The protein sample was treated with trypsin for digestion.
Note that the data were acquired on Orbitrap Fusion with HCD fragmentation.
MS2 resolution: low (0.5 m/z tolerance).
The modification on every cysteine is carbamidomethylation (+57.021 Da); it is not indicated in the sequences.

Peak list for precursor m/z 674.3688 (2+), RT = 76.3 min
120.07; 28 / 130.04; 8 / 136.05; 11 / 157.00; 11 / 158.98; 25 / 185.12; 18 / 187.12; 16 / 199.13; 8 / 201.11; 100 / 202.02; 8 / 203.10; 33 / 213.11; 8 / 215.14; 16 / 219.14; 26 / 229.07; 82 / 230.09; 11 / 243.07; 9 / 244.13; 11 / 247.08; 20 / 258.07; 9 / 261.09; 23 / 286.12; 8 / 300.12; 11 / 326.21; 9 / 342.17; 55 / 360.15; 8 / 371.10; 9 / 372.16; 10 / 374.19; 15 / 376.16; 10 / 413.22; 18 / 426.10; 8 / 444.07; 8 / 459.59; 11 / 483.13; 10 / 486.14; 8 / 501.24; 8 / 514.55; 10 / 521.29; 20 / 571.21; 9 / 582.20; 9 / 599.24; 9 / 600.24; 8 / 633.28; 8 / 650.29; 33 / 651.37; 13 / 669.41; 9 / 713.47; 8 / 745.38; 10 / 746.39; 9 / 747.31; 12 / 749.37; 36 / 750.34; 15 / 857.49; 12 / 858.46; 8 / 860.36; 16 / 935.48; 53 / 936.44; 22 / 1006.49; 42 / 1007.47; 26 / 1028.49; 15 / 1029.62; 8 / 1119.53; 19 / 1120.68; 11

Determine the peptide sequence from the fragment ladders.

The precursor is at m/z 674.3688, its charge is 2+, and its neutral mass is 1346.723 Da.

From the C-terminus, the y series, with water plus one proton (19.018) as its origin:
y2 261.09: +242.07 = possibly E + L/I, or K/Q + N
y3 374.19: +113.10 = L/I
y4 521.29: +147.10 = F
y5 650.29: +129.00 = E
y6 749.37: +99.08 = V
y7 935.48: +186.11 = W
y8 1006.49: +71.01 = A
y9 1119.53: +113.04 = L/I
From: last y ion; to: whole peptide (MH+); difference: 228.20 = possibly D + L/I, or E + V, or M + P, or N + N

Beginning at a proton (1.007), read the b ions from the N-terminus:
b2 229.07: +228.06 = possibly D + L/I, or E + V, or M + P, or N + N
b3 342.17: +113.10 = L/I
b4 413.22: +71.05 = A
b5 599.24: +186.02 = W

Putting the steps together: (228.06 Da)LAWVEFL(242.07 Da). This is not a full sequence. Each L may be isoleucine.

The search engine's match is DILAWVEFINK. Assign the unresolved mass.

Gap 228.06 -> DI (228.111)
Gap 242.07 -> NK (242.138)
Calculated mass 1346.723 Da; observed 1346.723 Da.

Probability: 0.99
Fragment matches:
imm. F 120.07
y_1-NH3 130.04
imm. W 158.98
a_2 201.11
b_2 229.07
y_2-H2O 243.07
y_2-NH3 244.13
y_2 261.09
b_3 342.17
y_3 374.19
b_4 413.22
y_4 521.29
b_5 599.24
y_5-NH3 633.28
y_5 650.29
y_5 isotope 651.37
y_6 749.37
y_6 isotope 750.34
y_7 935.48
y_7 isotope 936.44
y_8 1006.49
y_8 isotope 1007.47
y_9 1119.53
y_9 isotope 1120.68